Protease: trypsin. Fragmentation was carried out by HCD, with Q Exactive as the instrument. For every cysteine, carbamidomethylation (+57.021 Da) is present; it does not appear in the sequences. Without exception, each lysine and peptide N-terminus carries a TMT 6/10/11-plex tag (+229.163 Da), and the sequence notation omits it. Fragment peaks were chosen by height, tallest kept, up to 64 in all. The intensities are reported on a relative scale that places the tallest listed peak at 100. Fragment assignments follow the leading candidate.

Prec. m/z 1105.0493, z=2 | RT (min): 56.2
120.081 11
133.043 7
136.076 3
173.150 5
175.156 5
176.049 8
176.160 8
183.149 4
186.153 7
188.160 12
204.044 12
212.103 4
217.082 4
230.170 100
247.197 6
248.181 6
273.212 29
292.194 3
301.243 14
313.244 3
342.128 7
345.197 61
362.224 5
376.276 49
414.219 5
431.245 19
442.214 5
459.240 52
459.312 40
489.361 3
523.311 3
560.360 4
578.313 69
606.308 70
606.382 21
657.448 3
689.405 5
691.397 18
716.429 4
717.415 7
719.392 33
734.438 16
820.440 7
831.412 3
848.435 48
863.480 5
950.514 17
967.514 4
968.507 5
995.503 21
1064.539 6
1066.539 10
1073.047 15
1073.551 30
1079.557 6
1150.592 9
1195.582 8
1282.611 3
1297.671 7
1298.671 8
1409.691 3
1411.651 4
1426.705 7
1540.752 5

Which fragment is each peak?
[(376.276, "y1"), (523.311, "y2"), (345.197, "b1"), (459.240, "b2"), (606.308, "b3"), (719.392, "b4"), (848.435, "b5"), (995.503, "b6"), (1066.539, "b7"), (1195.582, "b8"), (1282.611, "b9"), (1411.651, "b10"), (459.312, "y2-CH4SO"), (606.382, "y3-CH4SO"), (734.438, "y4-CH4SO"), (863.480, "y5-CH4SO"), (950.514, "y6-CH4SO"), (1079.557, "y7-CH4SO"), (1150.592, "y8-CH4SO"), (1426.705, "y10-CH4SO"), (442.214, "b2-NH3"), (831.412, "b5-NH3"), (431.245, "a2"), (578.313, "a3"), (691.397, "a4"), (820.440, "a5"), (967.514, "a6"), (1073.047, "prec-CH4SO++"), (217.082, "internal-ES"), (120.081, "F immonium"), (230.170, "intact tag"), (1073.551, "prec-CH4SO++ iso1")]

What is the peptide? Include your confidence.
DNFIEFAESEQFM[Oxidation]K (0.99)

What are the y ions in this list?
y1 and y2.

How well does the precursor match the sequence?
Theory gives m/z 1105.0480; the error is then +1.2 ppm.

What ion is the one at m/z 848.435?
The annotation at m/z 848.435 is b5, which stands for the first 5 residues (DNFIE), charge 1+.